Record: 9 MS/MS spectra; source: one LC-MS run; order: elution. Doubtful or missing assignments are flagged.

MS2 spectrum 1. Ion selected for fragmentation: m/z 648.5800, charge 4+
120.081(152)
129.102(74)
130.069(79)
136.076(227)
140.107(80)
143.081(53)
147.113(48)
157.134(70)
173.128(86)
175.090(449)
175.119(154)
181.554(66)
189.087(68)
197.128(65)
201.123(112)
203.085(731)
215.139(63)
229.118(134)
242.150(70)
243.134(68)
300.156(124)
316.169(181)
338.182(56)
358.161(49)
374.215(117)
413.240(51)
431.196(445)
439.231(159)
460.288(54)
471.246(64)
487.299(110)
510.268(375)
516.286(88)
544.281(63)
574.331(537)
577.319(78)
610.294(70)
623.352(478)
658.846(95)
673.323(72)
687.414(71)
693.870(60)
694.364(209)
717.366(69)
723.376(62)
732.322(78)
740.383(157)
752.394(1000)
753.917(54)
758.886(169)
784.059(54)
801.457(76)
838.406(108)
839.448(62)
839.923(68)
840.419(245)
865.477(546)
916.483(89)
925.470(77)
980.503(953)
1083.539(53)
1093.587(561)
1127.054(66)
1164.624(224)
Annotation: 175.119: y1, 658.846: y10++, 694.364: y11++, 758.886: y12++, 840.419: y13++, 925.470: y15++, 1083.539: y19++, 1127.054: y20++, 784.059: y21+++, 143.081: b2, 242.150: b3, 673.323: y5-NH3, 136.076: immonium Y
Suggested sequence: AAVPSGASTGIYEALELRDNDK[Carbamidomethyl]TR
How sure: 0.30
Other contenders: AAVPSGASTGIYEALELRDND[Carbamidomethyl]KTR 0.05; anything else 0.65
The site of the modification is ambiguous.

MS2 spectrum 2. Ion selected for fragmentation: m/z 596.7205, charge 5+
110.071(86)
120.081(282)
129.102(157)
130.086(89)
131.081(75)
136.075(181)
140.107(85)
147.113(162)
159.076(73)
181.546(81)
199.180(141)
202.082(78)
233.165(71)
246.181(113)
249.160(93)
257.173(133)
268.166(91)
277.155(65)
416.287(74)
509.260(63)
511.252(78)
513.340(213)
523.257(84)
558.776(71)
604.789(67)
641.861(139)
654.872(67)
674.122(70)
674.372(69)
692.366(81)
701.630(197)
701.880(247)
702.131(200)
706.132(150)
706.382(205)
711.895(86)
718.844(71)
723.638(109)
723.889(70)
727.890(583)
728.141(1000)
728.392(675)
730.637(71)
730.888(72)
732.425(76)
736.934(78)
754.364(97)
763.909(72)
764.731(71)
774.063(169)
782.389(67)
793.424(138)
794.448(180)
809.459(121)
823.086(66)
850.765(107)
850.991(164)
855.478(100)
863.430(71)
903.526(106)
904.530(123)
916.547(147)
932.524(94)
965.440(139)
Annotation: 147.113: y1, 246.181: y2, 416.287: y4, 513.340: y5, 257.173: y5++, 904.530: y8, 736.934: y12++, 794.448: y13++, 850.991: y14++, 932.524: y15++, 809.459: y19+++, 159.076: b2, 558.776: b9++, 754.364: b12++, 774.063: b18+++, 823.086: b19+++, 129.102: y1-H2O, 130.086: y1-NH3, 131.081: a2, 268.166: int PGL, 110.071: immonium H, 120.081: immonium F, 136.075: immonium Y
Suggested sequence: ASEEHLK[Propionyl]QHYIDLK[Propionyl]DRPFFPGLVK
How sure: 0.75
Other contenders: anything else 0.25

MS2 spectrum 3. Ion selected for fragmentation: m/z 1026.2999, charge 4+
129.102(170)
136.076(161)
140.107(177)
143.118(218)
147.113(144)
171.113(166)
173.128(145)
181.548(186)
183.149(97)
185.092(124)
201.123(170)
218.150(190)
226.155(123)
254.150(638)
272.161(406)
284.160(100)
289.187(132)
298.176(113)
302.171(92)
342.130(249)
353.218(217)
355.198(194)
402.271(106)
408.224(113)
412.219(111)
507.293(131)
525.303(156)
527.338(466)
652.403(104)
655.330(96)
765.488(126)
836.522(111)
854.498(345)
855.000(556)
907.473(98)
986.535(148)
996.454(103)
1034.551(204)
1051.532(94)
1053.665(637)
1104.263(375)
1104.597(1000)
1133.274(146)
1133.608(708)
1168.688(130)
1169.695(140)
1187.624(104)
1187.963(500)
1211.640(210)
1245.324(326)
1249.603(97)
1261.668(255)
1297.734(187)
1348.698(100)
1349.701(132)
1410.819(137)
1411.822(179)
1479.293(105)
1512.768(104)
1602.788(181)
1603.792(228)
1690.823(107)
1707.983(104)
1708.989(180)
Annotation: 147.113: y1, 218.150: y2, 289.187: y3, 402.271: y4, 1053.665: y9, 527.338: y9++, 1168.688: y10, 1297.734: y11, 1410.819: y12, 1707.983: y15, 854.498: y15++, 171.113: b2, 272.161: b3, 129.102: y1-H2O, 201.123: y2-NH3, 254.150: b3-H2O, 353.218: b4-H2O, 525.303: b6-H2O, 143.118: a2, 284.160: int TVT-H2O, 298.176: int SPL, 302.171: int TVT, 342.130: int PED, 355.198: int SPLG, 652.403: int PK[Propionyl]IKE, 655.330: int PSLLED, 765.488: int PK[Propionyl]IKEI, 136.076: immonium Y, 855.000: y15++ M+1, 1169.695: y10 M+1, 1411.822: y12 M+1, 1708.989: y15 M+1
Suggested sequence: GITVTAYSPLGSPDRPWAK[Propionyl]PEDPSLLEDPK[Propionyl]IKEIAAK
How sure: 0.20
Other contenders: GITVTAYSPLGSPDRPWAK[Propionyl]PEDPSLLEDPKIK[Propionyl]EIAAK 0.15; anything else 0.65
The site of the modification is ambiguous.

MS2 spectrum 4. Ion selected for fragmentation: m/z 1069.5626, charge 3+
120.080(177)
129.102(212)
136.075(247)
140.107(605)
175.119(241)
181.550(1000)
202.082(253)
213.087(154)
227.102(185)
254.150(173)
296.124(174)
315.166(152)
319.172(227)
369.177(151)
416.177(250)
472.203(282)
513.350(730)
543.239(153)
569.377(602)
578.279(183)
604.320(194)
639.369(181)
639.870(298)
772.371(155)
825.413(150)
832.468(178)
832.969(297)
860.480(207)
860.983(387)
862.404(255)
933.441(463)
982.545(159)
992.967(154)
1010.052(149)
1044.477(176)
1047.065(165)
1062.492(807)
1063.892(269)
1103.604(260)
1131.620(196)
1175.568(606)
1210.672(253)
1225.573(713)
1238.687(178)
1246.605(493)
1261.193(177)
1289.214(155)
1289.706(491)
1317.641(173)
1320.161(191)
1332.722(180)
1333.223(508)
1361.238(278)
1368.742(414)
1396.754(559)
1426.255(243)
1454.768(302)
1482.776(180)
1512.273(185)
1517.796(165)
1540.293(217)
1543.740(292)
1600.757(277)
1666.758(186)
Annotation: 175.119: y1, 513.350: y4, 639.369: y11++, 832.468: y14++, 1131.620: y19++, 1238.687: y21++, 1289.214: y22++, 1361.238: y24++, 1396.754: y25++, 1543.740: b15, 772.371: b15++, 227.102: b2-NH3, 1063.892: precursor-NH3+++, 832.969: y14++ M+1
Suggested sequence: KDGNASGTTLLEALD[Carbamidomethyl]C[Carbamidomethyl]ILPPTRPTDKPLR
How sure: 0.25
Other contenders: KDGNASGTTLLE[Carbamidomethyl]ALDC[Carbamidomethyl]ILPPTRPTDKPLR 0.15; anything else 0.60
The site of the modification is ambiguous.

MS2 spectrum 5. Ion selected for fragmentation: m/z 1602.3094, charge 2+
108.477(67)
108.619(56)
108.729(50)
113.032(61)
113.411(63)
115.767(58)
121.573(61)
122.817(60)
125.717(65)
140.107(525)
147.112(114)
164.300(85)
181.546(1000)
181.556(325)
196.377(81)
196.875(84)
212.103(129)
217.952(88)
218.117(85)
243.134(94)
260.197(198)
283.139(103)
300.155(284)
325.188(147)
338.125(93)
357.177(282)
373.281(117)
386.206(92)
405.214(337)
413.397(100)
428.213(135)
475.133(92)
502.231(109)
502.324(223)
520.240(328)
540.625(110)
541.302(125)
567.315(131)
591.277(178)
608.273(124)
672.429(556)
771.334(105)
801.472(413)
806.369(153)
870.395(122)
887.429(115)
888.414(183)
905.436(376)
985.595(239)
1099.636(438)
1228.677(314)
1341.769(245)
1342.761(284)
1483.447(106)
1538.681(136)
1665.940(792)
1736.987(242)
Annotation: 147.112: y1, 260.197: y2, 373.281: y3, 502.324: y4, 672.429: y6, 801.472: y7, 985.595: y8, 1099.636: y9, 1228.677: y10, 1341.769: y11, 1665.940: y14, 1736.987: y15, 405.214: b3, 520.240: b4, 591.277: b5, 806.369: b7, 905.436: b8, 1538.681: b15, 502.231: b4-H2O, 887.429: b8-H2O, 888.414: b8-NH3, 212.103: int PN, 243.134: int LE, 283.139: int APN, 300.155: int K[Propionyl]D, 325.188: int PNI, 357.177: int GK[Propionyl]D, 386.206: int ATNV, 428.213: int ENK[Propionyl], 541.302: int LENK[Propionyl], 567.315: int PNILE, 1342.761: y11 M+1
Suggested sequence: YGK[Propionyl]DATNVGDEGGFAPNILENK[Propionyl]EGLELLK
How sure: 0.90
Other contenders: nothing close
Monoisotopic mass: 3202.6034 Da

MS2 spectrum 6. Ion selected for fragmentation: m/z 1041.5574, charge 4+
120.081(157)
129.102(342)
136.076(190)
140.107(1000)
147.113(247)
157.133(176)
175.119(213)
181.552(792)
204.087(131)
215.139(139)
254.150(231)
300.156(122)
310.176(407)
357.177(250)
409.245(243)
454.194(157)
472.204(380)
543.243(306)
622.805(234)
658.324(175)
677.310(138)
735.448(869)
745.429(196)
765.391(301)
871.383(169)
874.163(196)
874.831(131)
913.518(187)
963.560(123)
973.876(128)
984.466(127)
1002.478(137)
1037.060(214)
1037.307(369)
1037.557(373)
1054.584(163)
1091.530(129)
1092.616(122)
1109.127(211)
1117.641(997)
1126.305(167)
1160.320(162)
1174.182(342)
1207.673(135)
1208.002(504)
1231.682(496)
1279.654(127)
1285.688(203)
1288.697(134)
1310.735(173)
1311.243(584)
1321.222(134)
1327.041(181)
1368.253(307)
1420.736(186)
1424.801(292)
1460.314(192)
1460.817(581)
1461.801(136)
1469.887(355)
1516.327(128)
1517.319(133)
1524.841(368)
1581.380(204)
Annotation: 147.113: y1, 310.176: y2, 409.245: y3, 1469.887: y12, 735.448: y12++, 1117.641: y19++, 745.429: y19+++, 1174.182: y20++, 1310.735: y22++, 874.163: y22+++, 1368.253: y23++, 1424.801: y24++, 1460.314: y25++, 973.876: y25+++, 1524.841: y26++, 1581.380: y27++, 1054.584: y27+++, 1207.673: y32+++, 1002.478: b10, 622.805: b12++, 658.324: b13++, 129.102: y1-H2O, 1109.127: y19-NH3++, 1516.327: y26-NH3++, 871.383: b9-H2O, 984.466: b10-H2O, 1037.060: precursor-H2O++++, 1037.307: precursor-NH3++++, 215.139: int TL, 300.156: int ALD, 357.177: int LQD, 136.076: immonium Y, 1037.557: precursor-NH3++++ M+1, 1208.002: y32+++ M+1, 1460.817: y25++ M+1
Suggested sequence: K[Carbamidomethyl]DGNASGTTLLEALDC[Carbamidomethyl]ILPPTRPTDKPLRLPLQDVYK
How sure: 0.25
Other contenders: KD[Carbamidomethyl]GNASGTTLLEALDC[Carbamidomethyl]ILPPTRPTDKPLRLPLQDVYK 0.10; anything else 0.65
The site of the modification is ambiguous.

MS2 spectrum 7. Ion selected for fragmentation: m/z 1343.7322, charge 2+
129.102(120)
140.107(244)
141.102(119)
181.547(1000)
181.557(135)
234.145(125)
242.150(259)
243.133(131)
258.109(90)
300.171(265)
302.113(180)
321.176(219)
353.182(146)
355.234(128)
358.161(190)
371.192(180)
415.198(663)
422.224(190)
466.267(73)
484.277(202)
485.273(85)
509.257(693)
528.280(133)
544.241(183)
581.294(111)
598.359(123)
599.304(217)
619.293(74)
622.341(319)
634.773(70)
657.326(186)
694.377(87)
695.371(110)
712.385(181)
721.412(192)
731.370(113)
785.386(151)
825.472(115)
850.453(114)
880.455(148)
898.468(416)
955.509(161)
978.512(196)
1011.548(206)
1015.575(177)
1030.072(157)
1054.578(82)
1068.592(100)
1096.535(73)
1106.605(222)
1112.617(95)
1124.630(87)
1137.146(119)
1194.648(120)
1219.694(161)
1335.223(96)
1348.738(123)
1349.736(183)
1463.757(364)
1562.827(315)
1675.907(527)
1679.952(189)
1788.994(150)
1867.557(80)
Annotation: 234.145: y2, 321.176: y3, 422.224: y4, 509.257: y5, 622.341: y6, 721.412: y7, 850.453: y8, 978.512: y9, 1106.605: y10, 1219.694: y11, 1348.738: y12, 1463.757: y13, 1562.827: y14, 1675.907: y15, 1788.994: y16, 1015.575: y18++, 300.171: b2, 415.198: b3, 528.280: b4, 657.326: b5, 898.468: b7, 1011.548: b8, 1124.630: b9, 129.102: y1-H2O, 880.455: b7-H2O, 1335.223: precursor-NH3++, 242.150: int GK[Propionyl], 243.133: int LE, 258.109: int QE, 302.113: int WD, 353.182: int EGK[Propionyl]-H2O, 355.234: int GK[Propionyl]I, 358.161: int DLE, 371.192: int EGK[Propionyl], 484.277: int LEGK[Propionyl], 485.273: int KQEV, 544.241: int WDLE, 1349.736: y12 M+1
Suggested sequence: IWDLEGK[Propionyl]IIVDELKQEVISTSSK
How sure: 0.90
Other contenders: nothing close
Monoisotopic mass: 2685.4477 Da

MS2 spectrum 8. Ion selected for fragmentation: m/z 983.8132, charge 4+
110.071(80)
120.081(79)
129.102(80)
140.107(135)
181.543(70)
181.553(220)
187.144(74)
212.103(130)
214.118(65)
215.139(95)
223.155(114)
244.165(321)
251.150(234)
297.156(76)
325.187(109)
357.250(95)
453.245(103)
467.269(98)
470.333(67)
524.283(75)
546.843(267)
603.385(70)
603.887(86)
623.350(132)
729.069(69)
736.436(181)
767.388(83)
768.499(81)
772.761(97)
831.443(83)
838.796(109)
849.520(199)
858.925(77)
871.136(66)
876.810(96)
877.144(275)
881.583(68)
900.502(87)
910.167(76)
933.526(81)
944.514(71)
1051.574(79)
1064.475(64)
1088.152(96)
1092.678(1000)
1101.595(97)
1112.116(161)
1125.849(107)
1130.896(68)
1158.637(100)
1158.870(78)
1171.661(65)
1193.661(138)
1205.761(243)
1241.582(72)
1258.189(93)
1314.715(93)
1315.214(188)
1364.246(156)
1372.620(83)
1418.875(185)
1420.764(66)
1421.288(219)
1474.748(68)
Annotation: 244.165: y2, 357.250: y3, 470.333: y4, 768.499: y7, 881.583: y8, 1092.678: y10, 546.843: y10++, 1205.761: y11, 603.385: y11++, 1418.875: y14, 251.150: b2, 933.526: b8, 467.269: b8++, 767.388: b13++, 831.443: b14++, 944.514: b16++, 1101.595: b20++, 1193.661: b22++, 838.796: b23+++, 1314.715: b25++, 876.810: b25+++, 1364.246: b26++, 129.102: y1-H2O, 223.155: a2, 187.144: int TI-CO, 212.103: int PN, 214.118: int GGV, 215.139: int TI, 325.187: int LPN, 453.245: int PNIQ, 524.283: int PNIQA, 623.350: int PNIQAV, 110.071: immonium H, 603.887: y11++ M+1, 877.144: b25+++ M+1, 1315.214: b25++ M+1
Suggested sequence: HLQLAVRN[Deamidated]DEELNKLLGGVTIAQGGVLPNIQAVLLPK
How sure: 0.70
Other contenders: HLQLAVRNDEELN[Deamidated]KLLGGVTIAQGGVLPNIQAVLLPK 0.15; anything else 0.15
The site of the modification is ambiguous.

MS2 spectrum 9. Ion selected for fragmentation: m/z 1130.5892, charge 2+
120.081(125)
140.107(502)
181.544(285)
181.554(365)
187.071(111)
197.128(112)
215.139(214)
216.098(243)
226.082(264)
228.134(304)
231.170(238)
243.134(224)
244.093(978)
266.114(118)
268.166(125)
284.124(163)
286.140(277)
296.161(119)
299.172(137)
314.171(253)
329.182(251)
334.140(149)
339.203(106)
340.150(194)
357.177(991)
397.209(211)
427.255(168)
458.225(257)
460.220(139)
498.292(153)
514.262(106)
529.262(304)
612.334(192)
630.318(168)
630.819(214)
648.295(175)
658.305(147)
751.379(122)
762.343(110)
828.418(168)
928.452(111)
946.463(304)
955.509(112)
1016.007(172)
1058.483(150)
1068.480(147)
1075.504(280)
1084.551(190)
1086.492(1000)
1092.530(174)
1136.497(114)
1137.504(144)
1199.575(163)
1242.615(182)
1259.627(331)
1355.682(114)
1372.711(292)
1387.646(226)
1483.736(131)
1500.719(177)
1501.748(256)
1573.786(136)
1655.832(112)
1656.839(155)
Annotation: 231.170: y2, 286.140: b3, 648.295: b7, 762.343: b8, 946.463: b9, 1075.504: b10, 1259.627: b11, 630.318: b11++, 1372.711: b12, 1501.748: b13, 751.379: b13++, 928.452: b9-H2O, 1058.483: b10-NH3, 1355.682: b12-NH3, 1483.736: b13-H2O, 1655.832: b15-H2O, 828.418: b15-H2O++, 216.098: int SGA, 296.161: int LEA-H2O, 314.171: int LEA, 329.182: int TIN, 334.140: int GEF, 357.177: int INE, 427.255: int EK[Propionyl]L, 458.225: int TINE, 498.292: int K[Propionyl]EK[Propionyl], 612.334: int NK[Propionyl]EK[Propionyl], 120.081: immonium F, 630.819: b11++ M+1, 1656.839: b15-H2O M+1
Suggested sequence: VGEFSGANK[Propionyl]EK[Propionyl]LEATINELV
How sure: 0.40
Other contenders: anything else 0.60

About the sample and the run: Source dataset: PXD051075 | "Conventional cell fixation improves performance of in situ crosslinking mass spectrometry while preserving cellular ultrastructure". The study's record names Escherichia coli and Homo sapiens. Digest: trypsin. Recorded with HCD fragmentation (instrument: Orbitrap Eclipse).